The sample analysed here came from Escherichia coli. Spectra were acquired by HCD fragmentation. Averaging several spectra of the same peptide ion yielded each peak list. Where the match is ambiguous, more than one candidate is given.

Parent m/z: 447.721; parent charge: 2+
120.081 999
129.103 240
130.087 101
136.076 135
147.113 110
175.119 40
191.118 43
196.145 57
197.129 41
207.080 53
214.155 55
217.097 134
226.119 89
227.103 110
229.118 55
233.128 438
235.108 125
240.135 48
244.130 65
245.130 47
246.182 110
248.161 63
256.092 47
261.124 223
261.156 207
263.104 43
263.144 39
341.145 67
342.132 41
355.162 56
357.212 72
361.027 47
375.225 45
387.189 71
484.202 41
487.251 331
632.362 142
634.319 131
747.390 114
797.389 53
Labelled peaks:
  120.081 immonium F
  129.103 y1-H2O
  130.087 y1-NH3
  136.076 immonium Y
  147.113 y1
  227.103 int PE
  233.128 a2
  244.130 y4++
  245.130 int FP
  261.124 b2
  261.156 y2
  341.145 int PEN
  487.251 y4
  634.319 y5
  797.389 y6
Shortlist:
1. PYFPENK | firm
PTMs: none
Elemental formula: C43H59N9O12
Bond coverage: 5 of 6
Order not fixed by the main ion series: P4-E5